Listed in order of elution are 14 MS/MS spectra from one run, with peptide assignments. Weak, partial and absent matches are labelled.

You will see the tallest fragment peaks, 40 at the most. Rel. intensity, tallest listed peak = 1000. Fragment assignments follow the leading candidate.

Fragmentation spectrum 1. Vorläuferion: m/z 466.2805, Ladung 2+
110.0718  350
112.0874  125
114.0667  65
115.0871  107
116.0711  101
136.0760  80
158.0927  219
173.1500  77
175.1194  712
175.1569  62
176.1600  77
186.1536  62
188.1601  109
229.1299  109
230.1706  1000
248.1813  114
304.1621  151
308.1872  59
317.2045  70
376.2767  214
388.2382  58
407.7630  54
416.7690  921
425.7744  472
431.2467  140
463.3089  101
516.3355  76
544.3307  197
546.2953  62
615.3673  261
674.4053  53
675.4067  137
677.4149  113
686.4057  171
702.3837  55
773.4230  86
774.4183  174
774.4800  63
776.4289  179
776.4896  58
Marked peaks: 175.12 -> y1, 308.19 -> y6²⁺, 317.20 -> b1, 431.25 -> b2, 544.33 -> b3, 615.37 -> b4, 686.41 -> b5, 158.09 -> y1-NH3, 229.13 -> y2-NH3, 516.34 -> a3, 112.09 -> imm(R-NH3), 230.17 -> cleaved tag
Top hit: [TMT6plex]-SNLAAAR [85%]
Mods: a TMT 6/10/11-plex tag on the N-terminus
Precursor mass error: +1.6 ppm
Bond coverage: 6 of 6
Measured neutral mass: 930.546 Da

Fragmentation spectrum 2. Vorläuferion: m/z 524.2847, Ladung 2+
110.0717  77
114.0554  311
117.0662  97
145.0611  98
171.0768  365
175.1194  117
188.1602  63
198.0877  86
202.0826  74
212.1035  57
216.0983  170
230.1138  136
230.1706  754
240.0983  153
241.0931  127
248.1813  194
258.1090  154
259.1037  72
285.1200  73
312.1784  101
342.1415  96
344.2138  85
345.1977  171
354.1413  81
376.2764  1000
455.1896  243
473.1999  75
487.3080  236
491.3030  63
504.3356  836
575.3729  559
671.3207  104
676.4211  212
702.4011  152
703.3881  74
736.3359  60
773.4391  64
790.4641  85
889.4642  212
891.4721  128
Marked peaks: 376.28 -> y1, 504.34 -> y2, 575.37 -> y3, 676.42 -> y4, 790.46 -> y5, 114.06 -> b1, 171.08 -> b2, 258.11 -> b3, 473.20 -> b5, 487.31 -> y2-NH3, 773.44 -> y5-NH3, 240.10 -> b3-H2O, 354.14 -> b4-H2O, 455.19 -> b5-H2O, 230.11 -> a3, 117.07 -> int GS-CO, 145.06 -> int GS, 198.09 -> int NT-H2O, 202.08 -> int SN, 216.10 -> int NT, 241.09 -> int GSN-H2O, 259.10 -> int GSN, 230.17 -> cleaved tag
Top hit: [Acetyl]-AGSNTAQK[TMT6plex] [98%]
Mods: acetylation on the N-terminus and a TMT 6/10/11-plex tag on K8
Precursor mass error: -1.0 ppm
Bond coverage: 7 of 7
Measured neutral mass: 1046.555 Da

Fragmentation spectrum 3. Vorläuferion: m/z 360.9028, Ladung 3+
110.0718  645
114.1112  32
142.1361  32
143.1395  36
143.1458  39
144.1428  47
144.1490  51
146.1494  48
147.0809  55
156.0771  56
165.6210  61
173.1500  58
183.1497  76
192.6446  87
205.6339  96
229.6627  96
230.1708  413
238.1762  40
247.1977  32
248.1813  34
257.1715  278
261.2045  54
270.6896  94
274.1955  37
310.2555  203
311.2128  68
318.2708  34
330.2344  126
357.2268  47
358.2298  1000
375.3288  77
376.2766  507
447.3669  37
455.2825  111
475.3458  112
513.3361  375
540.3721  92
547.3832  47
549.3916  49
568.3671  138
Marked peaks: nothing assigned
Top hit: not identified
Measured neutral mass: 1079.687 Da

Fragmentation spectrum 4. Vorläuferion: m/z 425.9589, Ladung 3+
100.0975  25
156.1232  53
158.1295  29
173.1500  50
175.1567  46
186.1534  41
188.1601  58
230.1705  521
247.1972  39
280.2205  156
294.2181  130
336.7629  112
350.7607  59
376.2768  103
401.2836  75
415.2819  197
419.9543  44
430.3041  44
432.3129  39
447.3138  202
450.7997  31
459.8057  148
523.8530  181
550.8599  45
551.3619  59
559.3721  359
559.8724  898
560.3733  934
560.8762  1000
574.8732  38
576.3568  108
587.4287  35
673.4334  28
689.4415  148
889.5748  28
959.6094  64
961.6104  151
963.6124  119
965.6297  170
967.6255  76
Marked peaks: nothing assigned
Top hit: unidentified
Measured neutral mass: 1274.855 Da

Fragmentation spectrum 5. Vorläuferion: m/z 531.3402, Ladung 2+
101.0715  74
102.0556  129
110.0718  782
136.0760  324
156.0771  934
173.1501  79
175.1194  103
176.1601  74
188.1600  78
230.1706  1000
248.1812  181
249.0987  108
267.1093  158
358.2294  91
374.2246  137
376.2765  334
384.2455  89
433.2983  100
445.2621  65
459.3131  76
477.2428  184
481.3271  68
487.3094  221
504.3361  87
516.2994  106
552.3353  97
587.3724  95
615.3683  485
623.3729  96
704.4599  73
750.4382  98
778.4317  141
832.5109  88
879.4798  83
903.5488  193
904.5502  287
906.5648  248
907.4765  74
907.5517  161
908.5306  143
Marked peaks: 376.28 -> y1, 433.30 -> y2, 374.22 -> b2, 445.26 -> b3, 516.30 -> b4, 230.17 -> cleaved tag
Top hit: [TMT6plex]-SGAAIGK[TMT6plex] [80%]
Measured neutral mass: 1060.666 Da

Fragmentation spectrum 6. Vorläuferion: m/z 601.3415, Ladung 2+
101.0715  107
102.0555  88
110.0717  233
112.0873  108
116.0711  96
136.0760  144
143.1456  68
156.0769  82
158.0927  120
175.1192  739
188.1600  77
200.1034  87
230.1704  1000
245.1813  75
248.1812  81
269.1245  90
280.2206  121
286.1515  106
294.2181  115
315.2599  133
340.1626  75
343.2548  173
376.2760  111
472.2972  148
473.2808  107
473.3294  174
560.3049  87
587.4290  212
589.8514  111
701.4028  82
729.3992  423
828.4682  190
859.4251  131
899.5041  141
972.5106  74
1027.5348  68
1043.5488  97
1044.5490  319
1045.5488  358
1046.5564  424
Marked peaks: 175.12 -> y1, 473.28 -> y4, 859.43 -> y7, 343.25 -> b1, 472.30 -> b2, 729.40 -> b4, 828.47 -> b5, 899.50 -> b6, 158.09 -> y1-NH3, 286.15 -> y2-NH3, 315.26 -> a1, 701.40 -> a4, 101.07 -> imm(Q), 102.06 -> imm(E), 112.09 -> imm(R-NH3), 230.17 -> cleaved tag
Top hit: [TMT6plex]-LEQEVAQR [90%]
Mods: a TMT 6/10/11-plex tag on the N-terminus
Precursor mass error: +1.6 ppm
Bond coverage: 6 of 7
Measured neutral mass: 1200.668 Da

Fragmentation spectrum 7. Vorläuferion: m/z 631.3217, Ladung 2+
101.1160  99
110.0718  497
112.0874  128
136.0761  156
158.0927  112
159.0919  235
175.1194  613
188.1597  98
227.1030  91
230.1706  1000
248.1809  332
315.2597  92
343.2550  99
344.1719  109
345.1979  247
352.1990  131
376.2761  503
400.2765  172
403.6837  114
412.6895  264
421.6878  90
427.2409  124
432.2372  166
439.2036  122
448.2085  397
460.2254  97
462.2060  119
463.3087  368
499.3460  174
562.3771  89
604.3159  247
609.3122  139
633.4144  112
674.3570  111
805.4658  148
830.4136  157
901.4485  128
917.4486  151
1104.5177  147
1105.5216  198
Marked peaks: 175.12 -> y1, 432.24 -> y3, 917.45 -> y8, 345.20 -> b1, 604.32 -> b4, 830.41 -> b6, 901.45 -> b7, 158.09 -> y1-NH3, 344.17 -> y2-NH3, 112.09 -> imm(R-NH3), 159.09 -> imm(W), 230.17 -> cleaved tag
Top hit: [TMT6plex]-DTGTPEAWR [75%]
Measured neutral mass: 1260.629 Da

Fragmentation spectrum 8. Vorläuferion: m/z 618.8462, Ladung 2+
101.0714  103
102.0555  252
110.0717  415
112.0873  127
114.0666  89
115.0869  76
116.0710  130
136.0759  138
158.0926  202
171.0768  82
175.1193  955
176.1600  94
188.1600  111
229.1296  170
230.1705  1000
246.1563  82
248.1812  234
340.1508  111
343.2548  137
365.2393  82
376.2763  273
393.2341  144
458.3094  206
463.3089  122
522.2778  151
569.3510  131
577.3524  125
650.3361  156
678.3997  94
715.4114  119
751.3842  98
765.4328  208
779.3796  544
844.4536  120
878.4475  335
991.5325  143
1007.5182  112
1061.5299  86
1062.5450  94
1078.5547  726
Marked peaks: 175.12 -> y1, 246.16 -> y2, 458.31 -> y4, 715.41 -> y6, 844.45 -> y7, 393.23 -> b1, 522.28 -> b2, 650.34 -> b3, 779.38 -> b4, 878.45 -> b5, 991.53 -> b6, 158.09 -> y1-NH3, 229.13 -> y2-NH3, 365.24 -> a1, 751.38 -> a4, 101.07 -> imm(Q), 102.06 -> imm(E), 112.09 -> imm(R-NH3), 136.08 -> imm(Y), 230.17 -> cleaved tag
Top hit: [TMT6plex]-YEQEVLAR [95%]
Mods: a TMT 6/10/11-plex tag on the N-terminus
Precursor mass error: +5.3 ppm
Bond coverage: 7 of 7
Measured neutral mass: 1235.678 Da

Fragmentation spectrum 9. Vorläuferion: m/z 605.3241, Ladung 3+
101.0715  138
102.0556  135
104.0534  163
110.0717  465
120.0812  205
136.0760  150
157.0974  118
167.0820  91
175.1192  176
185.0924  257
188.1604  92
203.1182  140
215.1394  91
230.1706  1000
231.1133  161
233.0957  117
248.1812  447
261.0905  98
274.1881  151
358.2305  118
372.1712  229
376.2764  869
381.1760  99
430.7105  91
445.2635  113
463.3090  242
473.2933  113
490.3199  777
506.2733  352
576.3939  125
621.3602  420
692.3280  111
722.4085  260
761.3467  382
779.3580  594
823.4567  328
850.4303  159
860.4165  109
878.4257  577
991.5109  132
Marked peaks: 376.28 -> y1, 490.32 -> y2, 621.36 -> y3, 722.41 -> y4, 823.46 -> y5, 358.23 -> b1, 445.26 -> b2, 692.33 -> b4, 779.36 -> b5, 878.43 -> b6, 991.51 -> b7, 473.29 -> y2-NH3, 761.35 -> b5-H2O, 860.42 -> b6-H2O, 850.43 -> a6, 215.14 -> int IT, 233.10 -> int TM, 101.07 -> imm(Q), 104.05 -> imm(M), 230.17 -> cleaved tag
Top hit: [TMT6plex]-QSC[Carbamidomethyl]SSVITTMNK[TMT6plex] [99%]
Mods: a TMT 6/10/11-plex tag on the N-terminus, carbamidomethylation on C3 and a TMT 6/10/11-plex tag on K12
Precursor mass error: +1.4 ppm
Bond coverage: 10 of 11
Measured neutral mass: 1812.950 Da

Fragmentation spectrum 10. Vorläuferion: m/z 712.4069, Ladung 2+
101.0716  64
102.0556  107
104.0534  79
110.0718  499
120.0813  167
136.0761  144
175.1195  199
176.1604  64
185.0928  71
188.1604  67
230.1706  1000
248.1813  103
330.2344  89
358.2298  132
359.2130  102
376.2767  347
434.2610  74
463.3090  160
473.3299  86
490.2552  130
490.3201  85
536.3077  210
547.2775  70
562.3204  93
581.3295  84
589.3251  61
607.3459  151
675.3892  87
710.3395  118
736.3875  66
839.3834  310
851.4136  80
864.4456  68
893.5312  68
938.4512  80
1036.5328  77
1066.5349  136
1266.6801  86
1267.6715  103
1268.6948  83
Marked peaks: 376.28 -> y1, 490.32 -> y2, 359.21 -> b1, 490.26 -> b2, 589.33 -> b3, 102.06 -> imm(E), 104.05 -> imm(M), 230.17 -> cleaved tag
Top hit: [TMT6plex]-EMVTLMNK[TMT6plex] [70%]
Measured neutral mass: 1422.799 Da

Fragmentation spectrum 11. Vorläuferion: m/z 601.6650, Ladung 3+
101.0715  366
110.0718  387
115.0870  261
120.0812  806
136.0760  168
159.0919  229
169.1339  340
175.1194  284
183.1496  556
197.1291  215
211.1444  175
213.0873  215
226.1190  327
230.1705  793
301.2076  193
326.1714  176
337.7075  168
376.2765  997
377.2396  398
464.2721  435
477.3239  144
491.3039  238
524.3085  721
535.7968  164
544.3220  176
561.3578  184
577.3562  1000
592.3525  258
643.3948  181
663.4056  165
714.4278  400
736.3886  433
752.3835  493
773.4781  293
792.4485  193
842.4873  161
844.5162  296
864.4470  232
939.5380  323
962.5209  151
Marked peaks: 175.12 -> y1, 544.32 -> y4, 643.39 -> y5, 714.43 -> y6, 842.49 -> y7, 939.54 -> y8, 377.24 -> b1, 524.31 -> b2, 736.39 -> b4, 864.45 -> b5, 101.07 -> imm(Q), 120.08 -> imm(F), 230.17 -> cleaved tag
Top hit: [TMT6plex]-FFPDQPQAVQQIR [99%]
Mods: a TMT 6/10/11-plex tag on the N-terminus
Precursor mass error: +3.0 ppm
Bond coverage: 9 of 12
Measured neutral mass: 1801.973 Da

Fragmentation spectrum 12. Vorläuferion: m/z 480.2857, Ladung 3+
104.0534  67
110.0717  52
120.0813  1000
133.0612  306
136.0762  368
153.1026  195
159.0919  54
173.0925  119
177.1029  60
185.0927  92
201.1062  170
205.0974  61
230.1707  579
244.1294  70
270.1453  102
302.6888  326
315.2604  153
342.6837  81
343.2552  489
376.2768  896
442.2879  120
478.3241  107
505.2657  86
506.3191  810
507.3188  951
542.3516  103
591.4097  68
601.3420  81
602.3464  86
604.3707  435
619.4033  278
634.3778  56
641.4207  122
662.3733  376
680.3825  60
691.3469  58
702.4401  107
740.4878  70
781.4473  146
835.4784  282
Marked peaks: 376.28 -> y1, 507.32 -> y2, 604.37 -> y3, 302.69 -> y3²⁺, 343.26 -> b1, 506.32 -> b2, 619.40 -> b3, 835.48 -> b5, 702.44 -> b4-H2O, 315.26 -> a1, 478.32 -> a2, 591.41 -> a3, 104.05 -> imm(M), 136.08 -> imm(Y), 230.17 -> cleaved tag
Top hit: [TMT6plex]-LYLTDPMK[TMT6plex] [90%]
Mods: a TMT 6/10/11-plex tag on the N-terminus and a TMT 6/10/11-plex tag on K8
Precursor mass error: +3.2 ppm
Bond coverage: 6 of 7
Measured neutral mass: 1437.835 Da

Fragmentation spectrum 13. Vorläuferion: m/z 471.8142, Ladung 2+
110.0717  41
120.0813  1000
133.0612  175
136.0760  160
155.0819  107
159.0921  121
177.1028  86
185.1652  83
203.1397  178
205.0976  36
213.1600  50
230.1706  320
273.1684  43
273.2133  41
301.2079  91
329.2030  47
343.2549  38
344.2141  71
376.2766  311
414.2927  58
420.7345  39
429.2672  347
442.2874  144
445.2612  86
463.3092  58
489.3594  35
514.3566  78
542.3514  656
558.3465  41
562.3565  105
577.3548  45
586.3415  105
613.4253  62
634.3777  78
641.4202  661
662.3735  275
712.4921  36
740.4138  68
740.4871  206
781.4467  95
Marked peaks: nothing assigned
Top hit: not identified
Measured neutral mass: 941.614 Da

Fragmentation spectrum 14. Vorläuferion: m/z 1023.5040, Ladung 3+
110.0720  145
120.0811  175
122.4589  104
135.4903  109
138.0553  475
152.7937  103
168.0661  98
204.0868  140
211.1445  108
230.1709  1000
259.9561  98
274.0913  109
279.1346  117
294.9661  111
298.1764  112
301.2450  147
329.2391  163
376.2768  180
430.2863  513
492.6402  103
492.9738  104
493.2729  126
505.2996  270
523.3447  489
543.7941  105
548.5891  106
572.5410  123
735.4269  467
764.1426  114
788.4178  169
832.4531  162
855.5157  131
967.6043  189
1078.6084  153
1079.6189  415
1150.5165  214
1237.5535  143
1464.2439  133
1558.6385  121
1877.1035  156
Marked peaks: nothing assigned
Top hit: no reliable match
Measured neutral mass: 3067.490 Da

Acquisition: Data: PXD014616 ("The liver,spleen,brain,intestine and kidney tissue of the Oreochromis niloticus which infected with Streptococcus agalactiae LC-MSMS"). In terms of species, the sample is from Oreochromis niloticus niloticus. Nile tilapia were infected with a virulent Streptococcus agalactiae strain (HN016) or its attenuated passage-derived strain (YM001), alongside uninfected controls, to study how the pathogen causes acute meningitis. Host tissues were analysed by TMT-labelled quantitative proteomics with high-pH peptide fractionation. Experimental condition: fraction: 5. Peptides were produced with trypsin as the protease. Which instrument and fragmentation? Q Exactive and HCD.